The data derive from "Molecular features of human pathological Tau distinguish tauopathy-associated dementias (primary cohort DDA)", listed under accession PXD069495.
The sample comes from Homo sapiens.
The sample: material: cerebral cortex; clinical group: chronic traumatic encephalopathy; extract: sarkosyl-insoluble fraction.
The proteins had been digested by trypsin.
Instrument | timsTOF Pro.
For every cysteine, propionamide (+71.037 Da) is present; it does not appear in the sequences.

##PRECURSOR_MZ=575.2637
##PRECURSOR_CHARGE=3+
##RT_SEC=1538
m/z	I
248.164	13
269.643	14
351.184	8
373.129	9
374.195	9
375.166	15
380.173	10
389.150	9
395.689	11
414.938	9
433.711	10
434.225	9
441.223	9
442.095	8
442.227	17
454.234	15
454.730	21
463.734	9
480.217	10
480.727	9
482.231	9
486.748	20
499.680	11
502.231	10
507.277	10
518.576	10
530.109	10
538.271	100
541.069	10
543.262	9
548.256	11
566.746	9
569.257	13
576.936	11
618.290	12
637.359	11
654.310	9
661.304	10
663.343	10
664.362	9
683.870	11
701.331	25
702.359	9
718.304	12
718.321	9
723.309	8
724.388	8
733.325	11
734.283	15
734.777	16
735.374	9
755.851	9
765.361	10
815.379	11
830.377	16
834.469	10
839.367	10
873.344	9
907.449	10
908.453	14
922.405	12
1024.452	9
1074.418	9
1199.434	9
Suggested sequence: M(+15.99)INKDFEEYPEHR
P(correct): 99%
Lower-ranked matches: none in contention
Monoisotopic mass: 1722.7672 Da
Precursor error: +1.2 ppm
Share of listed intensity explained: 28%
Bond coverage: 7 of 12
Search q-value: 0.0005
Protein: Exportin-1 (XPO1, O14980)
Residues: 833-845
Species: Homo sapiens
Measured neutral mass: 1722.769 Da
Termini: one end was not made by the enzyme
Order taken from the database: M1-N3, K4-D5, E11-R13
Fragment annotation: [(269.64, "y4++"), (375.17, "b3+"), (441.22, "y3+"), (480.22, "y7++"), (538.27, "y4+"), (569.26, "p-H2O+++"), (618.29, "b5+"), (701.33, "y5+"), (765.36, "b6+"), (830.38, "y6+")]